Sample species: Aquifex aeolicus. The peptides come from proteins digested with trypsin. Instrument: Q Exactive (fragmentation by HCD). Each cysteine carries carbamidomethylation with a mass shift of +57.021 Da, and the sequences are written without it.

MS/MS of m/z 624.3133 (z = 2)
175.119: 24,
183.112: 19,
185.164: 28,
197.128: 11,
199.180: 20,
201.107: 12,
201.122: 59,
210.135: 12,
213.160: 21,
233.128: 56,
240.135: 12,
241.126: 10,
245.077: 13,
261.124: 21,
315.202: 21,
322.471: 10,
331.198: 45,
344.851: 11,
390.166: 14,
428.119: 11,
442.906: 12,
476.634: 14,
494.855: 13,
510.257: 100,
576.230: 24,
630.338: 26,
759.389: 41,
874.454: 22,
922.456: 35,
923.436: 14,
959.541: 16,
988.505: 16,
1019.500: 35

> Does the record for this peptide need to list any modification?
No, there is none to report.

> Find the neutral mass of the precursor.
That works out to 1246.612 Da: (m/z − 1.00728) × 2.

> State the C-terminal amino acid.
Lysine, symbol K.

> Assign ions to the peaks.
197.128 -> internal-VP | 201.122 -> a2 | 233.128 -> internal-PY-CO | 261.124 -> internal-PY | 331.198 -> y3 | 390.166 -> internal-PYE | 510.257 -> y9^2+ | 576.230 -> internal-PYEGE | 630.338 -> y6 | 759.389 -> y7 | 922.456 -> y8 | 1019.500 -> y9

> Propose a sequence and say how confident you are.
EVPYEGEIPSK (99%)

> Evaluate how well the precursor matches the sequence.
That is an error of +3.1 ppm, since the calculated m/z is 624.3113.

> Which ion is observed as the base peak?
It is y9^2+ at m/z 510.257: the last 9 residues (PYEGEIPSK), charge 2+.

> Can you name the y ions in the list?
y3, y6, y7, y8 and y9.

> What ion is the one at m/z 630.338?
The ion y6 gives the peak at m/z 630.338; it corresponds to the last 6 residues (GEIPSK), charge 1+.